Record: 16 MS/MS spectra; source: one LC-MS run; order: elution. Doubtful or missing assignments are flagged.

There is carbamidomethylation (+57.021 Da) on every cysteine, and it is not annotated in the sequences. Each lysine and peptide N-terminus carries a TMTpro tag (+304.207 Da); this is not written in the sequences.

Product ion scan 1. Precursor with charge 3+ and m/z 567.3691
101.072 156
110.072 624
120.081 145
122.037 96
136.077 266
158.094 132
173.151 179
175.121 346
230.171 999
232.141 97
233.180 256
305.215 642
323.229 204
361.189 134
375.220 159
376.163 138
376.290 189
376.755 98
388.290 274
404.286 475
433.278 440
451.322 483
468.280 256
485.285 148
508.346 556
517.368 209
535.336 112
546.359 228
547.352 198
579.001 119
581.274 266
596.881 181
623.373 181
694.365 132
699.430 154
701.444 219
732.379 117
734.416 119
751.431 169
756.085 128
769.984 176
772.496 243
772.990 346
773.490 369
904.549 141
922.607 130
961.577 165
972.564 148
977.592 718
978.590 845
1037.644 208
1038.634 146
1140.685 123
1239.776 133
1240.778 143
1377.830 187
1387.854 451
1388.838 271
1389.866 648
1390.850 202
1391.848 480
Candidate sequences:
1. VLKQDGK (0.90)
PTMs: only the fixed ones
Error: +2.4 ppm
Interpreted peaks:
305.215  tag ion
508.346  y2
451.322  y1
404.286  b1
517.368  b2
376.290  a1
596.881  b5++
623.373  y3
751.431  y4
101.072  imm(Q)

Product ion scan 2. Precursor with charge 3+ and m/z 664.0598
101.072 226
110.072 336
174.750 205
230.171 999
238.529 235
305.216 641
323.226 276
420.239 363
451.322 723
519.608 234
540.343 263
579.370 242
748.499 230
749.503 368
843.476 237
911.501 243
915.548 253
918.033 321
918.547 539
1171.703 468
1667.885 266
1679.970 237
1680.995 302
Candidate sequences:
1. DKNLMNSGAK (0.90)
PTMs: only the fixed ones
Error: +3.9 ppm
Interpreted peaks:
451.322  y1
305.216  tag ion
420.239  b1
540.343  b4++
911.501  y6

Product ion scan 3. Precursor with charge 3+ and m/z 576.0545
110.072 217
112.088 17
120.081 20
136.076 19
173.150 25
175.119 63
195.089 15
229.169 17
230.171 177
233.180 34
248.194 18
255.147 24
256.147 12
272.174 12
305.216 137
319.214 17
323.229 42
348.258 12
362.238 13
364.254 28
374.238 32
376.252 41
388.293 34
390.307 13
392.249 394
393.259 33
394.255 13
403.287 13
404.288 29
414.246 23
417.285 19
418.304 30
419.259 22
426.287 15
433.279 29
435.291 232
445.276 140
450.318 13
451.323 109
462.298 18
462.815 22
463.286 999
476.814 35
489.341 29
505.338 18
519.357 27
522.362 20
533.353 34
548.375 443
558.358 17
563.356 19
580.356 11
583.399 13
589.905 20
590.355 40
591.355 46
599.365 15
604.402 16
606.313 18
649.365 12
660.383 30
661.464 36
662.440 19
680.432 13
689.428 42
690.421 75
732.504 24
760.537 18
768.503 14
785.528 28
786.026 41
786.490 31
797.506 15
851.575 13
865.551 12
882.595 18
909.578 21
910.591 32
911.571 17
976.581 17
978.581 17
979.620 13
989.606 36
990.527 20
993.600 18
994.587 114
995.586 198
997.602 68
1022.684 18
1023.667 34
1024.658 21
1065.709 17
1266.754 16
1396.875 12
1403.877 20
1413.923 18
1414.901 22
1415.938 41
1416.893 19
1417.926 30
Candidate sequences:
1. KNTILPK (0.65)
2. GTVKALPK (0.15)
The evidence is split between these peptides.
Interpreted peaks, assuming the first:
548.375  y2
305.216  tag ion
451.323  y1
661.464  y3
476.814  b3++
533.353  b4++
589.905  b5++
417.285  b2-H2O++
1065.709  b4
426.287  b2++
851.575  b2

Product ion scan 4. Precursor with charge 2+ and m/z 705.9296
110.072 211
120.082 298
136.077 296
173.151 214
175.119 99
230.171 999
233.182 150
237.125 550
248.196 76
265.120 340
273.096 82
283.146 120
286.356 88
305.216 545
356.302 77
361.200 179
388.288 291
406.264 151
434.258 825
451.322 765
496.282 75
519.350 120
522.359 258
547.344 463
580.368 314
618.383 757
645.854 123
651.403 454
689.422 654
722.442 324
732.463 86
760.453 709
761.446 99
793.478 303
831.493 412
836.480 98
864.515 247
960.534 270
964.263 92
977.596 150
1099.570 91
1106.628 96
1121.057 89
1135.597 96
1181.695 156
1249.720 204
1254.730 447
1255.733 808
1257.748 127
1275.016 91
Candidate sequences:
1. ELAAAAEK (0.99)
PTMs: only the fixed ones
Error: +5.0 ppm
Interpreted peaks:
434.258  b1
451.322  y1
618.383  b3
760.453  b5
689.422  b4
305.216  tag ion
547.344  b2
651.403  y3
831.493  b6
722.442  y4
580.368  y2
793.478  y5
960.534  b7
864.515  y6
406.264  a1
977.596  y7
519.350  a2
732.463  a5

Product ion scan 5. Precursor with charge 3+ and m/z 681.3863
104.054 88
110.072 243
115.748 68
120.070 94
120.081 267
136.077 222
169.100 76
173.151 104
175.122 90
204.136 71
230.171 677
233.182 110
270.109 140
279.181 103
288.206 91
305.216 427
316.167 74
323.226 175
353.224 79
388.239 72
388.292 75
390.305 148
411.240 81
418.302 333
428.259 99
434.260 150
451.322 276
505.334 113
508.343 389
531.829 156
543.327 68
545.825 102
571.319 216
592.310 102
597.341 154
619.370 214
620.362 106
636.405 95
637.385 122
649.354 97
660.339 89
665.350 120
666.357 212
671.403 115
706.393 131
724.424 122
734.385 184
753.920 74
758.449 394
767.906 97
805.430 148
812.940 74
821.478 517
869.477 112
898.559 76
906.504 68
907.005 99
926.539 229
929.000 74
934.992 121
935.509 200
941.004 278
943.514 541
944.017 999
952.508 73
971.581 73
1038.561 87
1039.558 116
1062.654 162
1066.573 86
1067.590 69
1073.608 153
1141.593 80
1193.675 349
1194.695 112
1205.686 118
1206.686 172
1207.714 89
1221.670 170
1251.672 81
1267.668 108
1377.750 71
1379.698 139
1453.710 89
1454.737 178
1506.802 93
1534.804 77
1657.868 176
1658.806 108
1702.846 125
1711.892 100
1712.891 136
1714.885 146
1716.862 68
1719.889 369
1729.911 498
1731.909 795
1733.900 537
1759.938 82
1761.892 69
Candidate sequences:
1. ISNRPAFMPSEGK (0.99)
PTMs: only the fixed ones
Error: +4.6 ppm
Interpreted peaks:
821.478  y5
305.216  tag ion
758.449  b4-NH3
508.343  y2
1193.675  a8
418.302  b1
451.322  y1
120.081  imm(F)
926.539  b6-NH3
619.370  b3
1221.670  b8
1073.608  b7-NH3
390.305  a1
706.393  y4-H2O
724.424  y4
637.385  y3
505.334  b2
1267.668  y9
620.362  y3-NH3
545.825  b7++
428.259  b5-NH3++
767.906  b11++
1506.802  a11
104.054  imm(M)
411.240  y5++
1534.804  b11
316.167  int. PAF
812.940  y12++
952.508  y6
388.239  b4++

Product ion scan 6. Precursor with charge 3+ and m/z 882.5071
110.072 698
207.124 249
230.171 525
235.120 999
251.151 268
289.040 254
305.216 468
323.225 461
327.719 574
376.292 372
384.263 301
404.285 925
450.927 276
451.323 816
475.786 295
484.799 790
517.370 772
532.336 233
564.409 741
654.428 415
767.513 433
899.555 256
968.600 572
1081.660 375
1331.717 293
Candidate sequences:
1. VIHLSNLPHSGYSDSAVLK (0.90)
PTMs: only the fixed ones
Error: +6.1 ppm
Interpreted peaks:
235.120  int. PH
404.285  b1
451.323  y1
484.799  b6++
517.370  b2
564.409  y2
110.072  imm(H)
327.719  b3++
968.600  b6
305.216  tag ion
767.513  b4
654.428  b3
376.292  a1
384.263  b4++
251.151  int. IH
207.124  int. PH-CO
532.336  b7-H2O++

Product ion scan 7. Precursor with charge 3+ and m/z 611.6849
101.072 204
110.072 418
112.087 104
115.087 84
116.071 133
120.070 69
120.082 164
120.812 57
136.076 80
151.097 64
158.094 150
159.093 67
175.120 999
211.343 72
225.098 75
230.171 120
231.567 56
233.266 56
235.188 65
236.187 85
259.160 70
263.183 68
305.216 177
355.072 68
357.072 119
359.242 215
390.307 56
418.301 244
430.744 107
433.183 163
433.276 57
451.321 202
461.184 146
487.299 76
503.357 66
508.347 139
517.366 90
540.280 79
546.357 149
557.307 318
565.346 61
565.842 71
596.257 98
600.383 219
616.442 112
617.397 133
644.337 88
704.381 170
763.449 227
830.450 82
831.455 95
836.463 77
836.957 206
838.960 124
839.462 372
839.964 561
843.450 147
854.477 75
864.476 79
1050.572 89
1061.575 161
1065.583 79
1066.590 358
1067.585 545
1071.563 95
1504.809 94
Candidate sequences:
1. IQAQIDRFPIGDR (0.99)
PTMs: only the fixed ones
Error: +5.4 ppm
Interpreted peaks:
175.120  y1
557.307  y5
418.301  b1
763.449  b11-H2O++
101.072  imm(Q)
305.216  tag ion
704.381  y6
120.082  imm(F)
158.094  y1-NH3
546.357  b2
843.450  y7-NH3
617.397  b3
430.744  y7++
112.087  imm(R-NH3)
1071.563  y9-NH3
540.280  y5-NH3
565.842  b7++ iso1
565.346  b7++
390.307  a1

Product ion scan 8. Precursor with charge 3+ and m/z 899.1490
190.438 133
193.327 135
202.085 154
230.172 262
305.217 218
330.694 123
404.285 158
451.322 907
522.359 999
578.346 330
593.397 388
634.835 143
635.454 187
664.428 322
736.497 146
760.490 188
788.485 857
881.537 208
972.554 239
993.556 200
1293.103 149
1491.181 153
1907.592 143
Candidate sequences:
1. VSSPLPSPSAMSDAANSQAAAK (0.90)
PTMs: only the fixed ones
Error: +4.0 ppm
Interpreted peaks:
522.359  y2
451.322  y1
788.485  b5
593.397  y3
578.346  b3
664.428  y4
972.554  b7
305.217  tag ion
993.556  y7
760.490  a5
404.285  b1

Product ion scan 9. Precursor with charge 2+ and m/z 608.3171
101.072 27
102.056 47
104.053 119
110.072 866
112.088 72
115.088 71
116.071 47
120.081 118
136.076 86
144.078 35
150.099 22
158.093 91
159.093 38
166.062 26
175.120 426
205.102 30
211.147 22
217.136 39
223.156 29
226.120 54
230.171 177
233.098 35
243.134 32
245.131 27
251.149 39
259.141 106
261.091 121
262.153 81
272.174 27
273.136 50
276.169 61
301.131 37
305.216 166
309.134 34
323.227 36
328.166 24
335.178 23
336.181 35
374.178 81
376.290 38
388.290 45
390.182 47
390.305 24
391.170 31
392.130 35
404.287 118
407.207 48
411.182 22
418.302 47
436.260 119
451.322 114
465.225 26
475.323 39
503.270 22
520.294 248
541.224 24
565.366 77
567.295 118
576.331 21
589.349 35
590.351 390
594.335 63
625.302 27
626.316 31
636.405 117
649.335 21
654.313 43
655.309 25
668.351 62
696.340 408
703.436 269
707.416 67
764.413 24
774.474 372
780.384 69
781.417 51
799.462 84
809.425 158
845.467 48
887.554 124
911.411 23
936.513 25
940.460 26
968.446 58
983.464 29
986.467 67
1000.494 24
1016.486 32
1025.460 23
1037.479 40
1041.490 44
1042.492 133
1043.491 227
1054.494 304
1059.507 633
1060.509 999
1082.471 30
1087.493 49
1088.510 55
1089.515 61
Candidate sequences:
1. MMEIMTR (0.99)
PTMs: only the fixed ones
Error: +4.1 ppm
Interpreted peaks:
175.120  y1
696.340  b3
520.294  y4
305.216  tag ion
809.425  b4
104.053  imm(M)
436.260  b1
567.295  b2
259.141  y2-NH3
158.093  y1-NH3
374.178  int. MEI
112.088  imm(R-NH3)
780.384  y6
668.351  a3
276.169  y2
407.207  y3
102.056  imm(E)
390.182  y3-NH3
940.460  b5
503.270  y4-NH3
649.335  y5
Likely interfering peptide: VADIALHYANK (3+), giving y1 451.322, b2 475.323, y2 565.366, b3 590.351, y3 636.405, b4 703.436, b5 774.474, y4 799.462, b6 887.554

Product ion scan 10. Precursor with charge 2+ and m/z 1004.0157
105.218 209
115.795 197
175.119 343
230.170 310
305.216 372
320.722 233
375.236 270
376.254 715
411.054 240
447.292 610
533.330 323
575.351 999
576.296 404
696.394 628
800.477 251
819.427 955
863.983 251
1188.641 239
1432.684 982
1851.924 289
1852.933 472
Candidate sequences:
1. AAQPGALCDVSEELSR (0.90)
PTMs: only the fixed ones
Error: +5.2 ppm
Interpreted peaks:
575.351  b3
1432.684  y13
819.427  y7
376.254  b1
447.292  b2
305.216  tag ion
175.119  y1
375.236  y3

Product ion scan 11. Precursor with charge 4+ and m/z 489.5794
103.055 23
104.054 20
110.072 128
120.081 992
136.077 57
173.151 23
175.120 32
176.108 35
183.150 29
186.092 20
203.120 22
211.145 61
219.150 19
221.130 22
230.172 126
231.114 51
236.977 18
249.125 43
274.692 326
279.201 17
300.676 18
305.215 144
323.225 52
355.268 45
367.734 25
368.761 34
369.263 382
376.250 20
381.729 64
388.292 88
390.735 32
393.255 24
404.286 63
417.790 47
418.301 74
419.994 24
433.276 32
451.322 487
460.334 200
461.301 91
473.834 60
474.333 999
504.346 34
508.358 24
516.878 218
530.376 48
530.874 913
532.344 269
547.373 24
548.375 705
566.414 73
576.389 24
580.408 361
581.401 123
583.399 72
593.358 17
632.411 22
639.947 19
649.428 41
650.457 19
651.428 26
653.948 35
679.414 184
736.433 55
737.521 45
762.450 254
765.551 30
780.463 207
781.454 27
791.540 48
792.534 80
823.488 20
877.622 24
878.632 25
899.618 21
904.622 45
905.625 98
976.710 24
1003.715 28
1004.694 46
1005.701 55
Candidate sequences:
1. KPLIVFTPK (0.99)
PTMs: only the fixed ones
Error: +4.3 ppm
Interpreted peaks:
474.333  b3++
120.081  imm(F)
530.874  b4++
548.375  y2
451.322  y1
369.263  b1++
580.408  b5++
274.692  y2++
305.215  tag ion
211.145  int. PL
231.114  int. FT-H2O
417.790  b2++
737.521  b1
249.125  int. FT
649.428  y3
653.948  b6++
183.150  int. PL-CO
221.130  int. FT-CO

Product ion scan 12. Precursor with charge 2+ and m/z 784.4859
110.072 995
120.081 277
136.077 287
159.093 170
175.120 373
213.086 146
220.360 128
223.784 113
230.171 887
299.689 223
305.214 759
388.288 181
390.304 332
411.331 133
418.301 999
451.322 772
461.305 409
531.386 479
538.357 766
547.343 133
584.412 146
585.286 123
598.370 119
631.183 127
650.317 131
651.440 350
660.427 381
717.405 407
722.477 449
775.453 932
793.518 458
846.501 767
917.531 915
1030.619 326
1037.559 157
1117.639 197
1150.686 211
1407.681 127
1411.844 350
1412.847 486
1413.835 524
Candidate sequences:
1. LLEDAALSK (0.99)
PTMs: only the fixed ones
Error: +6.0 ppm
Interpreted peaks:
418.301  b1
775.453  b4
917.531  b6
451.322  y1
846.501  b5
538.357  y2
305.214  tag ion
531.386  b2
793.518  y5
722.477  y4
660.427  b3
651.440  y3
390.304  a1
1030.619  b7
1150.686  y8
1117.639  b8

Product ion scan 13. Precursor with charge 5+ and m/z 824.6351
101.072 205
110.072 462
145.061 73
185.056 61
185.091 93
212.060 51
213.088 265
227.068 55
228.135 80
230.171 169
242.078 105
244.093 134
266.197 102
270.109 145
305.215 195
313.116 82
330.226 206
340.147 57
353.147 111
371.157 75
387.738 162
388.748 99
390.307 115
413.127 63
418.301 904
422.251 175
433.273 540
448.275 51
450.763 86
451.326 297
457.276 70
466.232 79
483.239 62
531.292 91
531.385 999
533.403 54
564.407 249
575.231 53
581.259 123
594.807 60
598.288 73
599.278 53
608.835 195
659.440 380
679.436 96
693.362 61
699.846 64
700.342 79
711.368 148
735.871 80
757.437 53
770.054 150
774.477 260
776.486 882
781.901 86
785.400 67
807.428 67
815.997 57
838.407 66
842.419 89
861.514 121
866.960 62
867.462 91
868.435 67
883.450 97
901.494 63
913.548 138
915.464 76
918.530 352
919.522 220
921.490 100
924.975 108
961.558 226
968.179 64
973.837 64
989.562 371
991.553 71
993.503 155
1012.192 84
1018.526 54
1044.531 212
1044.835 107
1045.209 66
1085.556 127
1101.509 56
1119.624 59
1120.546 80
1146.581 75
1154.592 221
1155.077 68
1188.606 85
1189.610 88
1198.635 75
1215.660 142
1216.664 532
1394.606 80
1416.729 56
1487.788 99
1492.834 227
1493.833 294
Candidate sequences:
1. LLQDSGAPDGTLNIIHGQHDAVNFICDHPDIK (0.99)
PTMs: only the fixed ones
Error: +6.1 ppm
Interpreted peaks:
531.385  b2
418.301  b1
776.486  y4
110.072  imm(H)
659.440  b3
989.562  b7
918.530  b6
451.326  y1
213.088  int. PD
774.477  b4
564.407  y2
101.072  imm(Q)
305.215  tag ion
270.109  int. PDG
913.548  y5
244.093  int. QD
1085.556  y16++
861.514  b5
390.307  a1
388.748  y4++
679.436  y3
185.091  int. PD-CO
867.462  y12++ iso1
1189.610  y7 iso1
781.901  y10++
1188.606  y7
228.135  int. LN
915.464  y13-H2O++
371.157  int. PDGT
145.061  int. SG
598.288  int. PDGTLN
457.276  y5++
901.494  b6-NH3
413.127  int. CDH
866.960  y12++
594.807  y7++
757.437  b4-NH3
448.275  y5-H2O++

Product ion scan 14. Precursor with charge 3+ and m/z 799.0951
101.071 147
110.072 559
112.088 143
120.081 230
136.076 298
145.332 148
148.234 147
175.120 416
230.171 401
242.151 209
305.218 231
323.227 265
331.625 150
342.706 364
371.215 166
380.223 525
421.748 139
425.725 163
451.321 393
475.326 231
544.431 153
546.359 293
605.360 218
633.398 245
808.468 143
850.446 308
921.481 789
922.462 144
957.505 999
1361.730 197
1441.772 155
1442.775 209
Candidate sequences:
1. VAASCGAIQYIPTELDQVR (0.90)
PTMs: only the fixed ones
Error: +4.0 ppm
Interpreted peaks:
957.505  y8
921.481  b7
175.120  y1
850.446  b6
136.076  imm(Y)
546.359  b3
633.398  b4
475.326  b2
305.218  tag ion
242.151  int. IQ
1361.730  y11
101.071  imm(Q)
112.088  imm(R-NH3)

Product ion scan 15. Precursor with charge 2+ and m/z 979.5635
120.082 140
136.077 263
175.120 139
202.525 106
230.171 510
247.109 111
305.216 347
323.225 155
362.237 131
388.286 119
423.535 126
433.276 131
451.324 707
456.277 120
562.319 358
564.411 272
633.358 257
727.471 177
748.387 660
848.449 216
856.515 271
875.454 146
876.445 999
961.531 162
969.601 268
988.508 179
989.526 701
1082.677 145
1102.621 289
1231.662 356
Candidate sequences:
1. GAEADQIIEYLK (0.99)
PTMs: only the fixed ones
Error: +5.5 ppm
Interpreted peaks:
876.445  b6
451.324  y1
989.526  b7
748.387  b5
562.319  b3
1231.662  b9
305.216  tag ion
1102.621  b8
564.411  y2
856.515  y4
969.601  y5
136.077  imm(Y)
633.358  b4
848.449  a6
727.471  y3
961.531  a7
1082.677  y6
433.276  b2
362.237  b1

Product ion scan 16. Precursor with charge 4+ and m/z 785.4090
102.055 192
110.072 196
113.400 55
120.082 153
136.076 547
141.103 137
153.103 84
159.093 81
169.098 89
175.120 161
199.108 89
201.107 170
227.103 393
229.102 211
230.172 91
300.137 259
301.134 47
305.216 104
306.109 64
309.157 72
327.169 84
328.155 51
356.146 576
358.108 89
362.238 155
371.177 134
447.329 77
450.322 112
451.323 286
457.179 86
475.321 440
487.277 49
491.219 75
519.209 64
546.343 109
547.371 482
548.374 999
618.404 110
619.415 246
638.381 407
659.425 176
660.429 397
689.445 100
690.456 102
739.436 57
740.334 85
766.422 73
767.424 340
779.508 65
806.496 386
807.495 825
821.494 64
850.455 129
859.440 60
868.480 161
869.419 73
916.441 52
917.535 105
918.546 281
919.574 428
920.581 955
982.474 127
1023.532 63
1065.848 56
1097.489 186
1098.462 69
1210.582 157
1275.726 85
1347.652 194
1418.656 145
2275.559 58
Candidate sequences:
1. GIYETPAGTILYHAHLDIEAFTMDR (0.99)
PTMs: only the fixed ones
Error: +8.0 ppm
Interpreted peaks:
136.076  imm(Y)
475.321  b2
638.381  b3
767.424  b4
110.072  imm(H)
1347.652  y11
102.055  imm(E)
1097.489  y9
868.480  b5
175.120  y1
1210.582  y10
362.238  b1
120.082  imm(F)
1418.656  y12
850.455  b5-H2O
982.474  y8
305.216  tag ion
740.334  y6
327.169  int. TPAG
447.329  a2
739.436  a4
916.441  y15++
Likely interfering peptide: LELFLPEEYPMAAPK (3+), giving y1 451.323, y2 548.374, y3 619.415, b3 660.429, b4 807.495, y5 821.494, y6 918.546, b5 920.581, b8 1275.726

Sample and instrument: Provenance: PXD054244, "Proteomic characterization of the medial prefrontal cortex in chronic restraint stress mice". Organism: Mus musculus. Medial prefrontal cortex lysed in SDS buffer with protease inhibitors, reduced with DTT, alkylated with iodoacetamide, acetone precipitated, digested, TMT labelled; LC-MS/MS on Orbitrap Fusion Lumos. Sample conditions: material: medial prefrontal cortex. enzyme=trypsin. Analysis was carried out on Orbitrap Fusion Lumos.